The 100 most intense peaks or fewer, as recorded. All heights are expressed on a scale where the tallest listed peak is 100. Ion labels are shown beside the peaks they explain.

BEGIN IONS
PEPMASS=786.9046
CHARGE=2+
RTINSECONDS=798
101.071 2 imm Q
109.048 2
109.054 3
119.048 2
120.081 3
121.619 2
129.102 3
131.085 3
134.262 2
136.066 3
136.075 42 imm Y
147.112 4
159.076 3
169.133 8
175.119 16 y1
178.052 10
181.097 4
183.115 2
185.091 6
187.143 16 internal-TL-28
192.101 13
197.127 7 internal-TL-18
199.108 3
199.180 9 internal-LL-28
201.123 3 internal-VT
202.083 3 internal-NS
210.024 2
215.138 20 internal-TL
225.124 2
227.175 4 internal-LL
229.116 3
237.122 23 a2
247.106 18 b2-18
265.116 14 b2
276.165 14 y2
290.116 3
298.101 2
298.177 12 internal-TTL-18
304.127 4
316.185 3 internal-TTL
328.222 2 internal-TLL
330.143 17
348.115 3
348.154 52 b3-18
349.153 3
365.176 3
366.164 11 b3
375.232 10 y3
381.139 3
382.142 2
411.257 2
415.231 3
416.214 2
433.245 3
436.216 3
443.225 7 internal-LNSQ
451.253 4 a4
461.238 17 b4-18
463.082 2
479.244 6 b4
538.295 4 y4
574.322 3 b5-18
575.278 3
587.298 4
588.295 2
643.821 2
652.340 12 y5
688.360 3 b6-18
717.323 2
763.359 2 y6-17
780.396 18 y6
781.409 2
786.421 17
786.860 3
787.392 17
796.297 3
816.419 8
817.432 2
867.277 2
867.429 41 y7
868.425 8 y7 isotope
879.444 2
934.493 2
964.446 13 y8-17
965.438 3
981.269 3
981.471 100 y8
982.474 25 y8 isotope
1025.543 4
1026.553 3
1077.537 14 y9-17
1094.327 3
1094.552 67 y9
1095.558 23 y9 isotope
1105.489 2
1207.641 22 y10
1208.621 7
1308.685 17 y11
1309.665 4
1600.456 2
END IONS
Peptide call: YTTLLNSQNYVTR
ID confidence: 99%
Modified residues: none
Elemental formula: C69H109N19O23
Backbone bonds with an ion: 11 of 12
Protein: Mo25-like family protein (DDB_G0284307, C7G028)
Taxon: Dictyostelium discoideum
Neutral mass: 1571.795 Da
Order not fixed by the main ion series: Y1-T2

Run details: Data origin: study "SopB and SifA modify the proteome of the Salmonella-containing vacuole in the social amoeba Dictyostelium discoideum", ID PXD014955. The study's record names Dictyostelium discoideum and Salmonella enterica subsp. enterica serovar Typhimurium str. 14028S. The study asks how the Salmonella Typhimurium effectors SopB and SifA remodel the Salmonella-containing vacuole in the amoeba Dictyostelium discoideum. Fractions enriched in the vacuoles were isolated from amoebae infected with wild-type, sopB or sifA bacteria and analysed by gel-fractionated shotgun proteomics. Recorded for this sample: fraction: gel slice 7. Proteins were proteolysed with trypsin. MS/MS on Q Exactive, fragmentation by HCD.